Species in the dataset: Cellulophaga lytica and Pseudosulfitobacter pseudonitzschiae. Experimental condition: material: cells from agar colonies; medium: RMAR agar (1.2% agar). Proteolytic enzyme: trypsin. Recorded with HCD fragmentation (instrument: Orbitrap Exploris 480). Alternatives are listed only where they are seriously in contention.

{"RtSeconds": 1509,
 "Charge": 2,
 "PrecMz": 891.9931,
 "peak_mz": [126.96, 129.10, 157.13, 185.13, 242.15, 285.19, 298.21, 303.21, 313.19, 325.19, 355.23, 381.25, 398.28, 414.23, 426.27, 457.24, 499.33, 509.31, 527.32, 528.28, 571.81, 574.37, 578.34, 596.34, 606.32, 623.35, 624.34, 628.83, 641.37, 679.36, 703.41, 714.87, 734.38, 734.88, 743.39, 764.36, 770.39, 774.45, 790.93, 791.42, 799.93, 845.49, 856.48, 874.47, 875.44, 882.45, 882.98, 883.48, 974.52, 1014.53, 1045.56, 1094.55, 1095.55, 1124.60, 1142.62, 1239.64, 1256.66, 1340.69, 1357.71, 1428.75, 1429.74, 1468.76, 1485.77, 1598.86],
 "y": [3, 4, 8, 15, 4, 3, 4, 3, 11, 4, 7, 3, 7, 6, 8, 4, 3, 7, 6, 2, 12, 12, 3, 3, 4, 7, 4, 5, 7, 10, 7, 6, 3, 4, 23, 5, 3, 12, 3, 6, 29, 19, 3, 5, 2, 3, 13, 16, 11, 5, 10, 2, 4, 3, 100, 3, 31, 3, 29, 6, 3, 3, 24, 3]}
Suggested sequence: ALIGATNPAEAAEGTIRK (99%)
Theoretical neutral mass: 1781.9636 Da; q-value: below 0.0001; Source protein: Nucleoside diphosphate kinase (ndk, F0RH61); Taxon: Cellulophaga lytica; Order not fixed by the main ion series: G14-I16, R17-K18
Labelled peaks: y2 (303.21) | y5 (574.37) | y6 (703.41) | y7 (774.45) | y8 (845.49) | y9 (974.52) | y10 (1045.56) | y11 (1142.62) | y11^2 (571.81) | y12 (1256.66) | y12^2 (628.83) | y13 (1357.71) | y13^2 (679.36) | y14 (1428.75) | y14^2 (714.87) | y15 (1485.77) | y15^2 (743.39) | y16 (1598.86) | y16^2 (799.93) | y17^2 (856.48) | b2 (185.13) | b3 (298.21) | b4 (355.23) | b5 (426.27) | b6 (527.32) | b7 (641.37) | y1-18 (129.10) | y11-18 (1124.60) | y12-17 (1239.64) | y13-17 (1340.69) | y15-18^2 (734.38) | y15-17^2 (734.88) | y16-18^2 (790.93) | y16-17^2 (791.42) | b6-18 (509.31) | b7-18 (623.35) | a2 (157.13) | a5 (398.28) | a6 (499.33) | parent-18^2 (882.98) | parent-17^2 (883.48) | internal-IGA (242.15)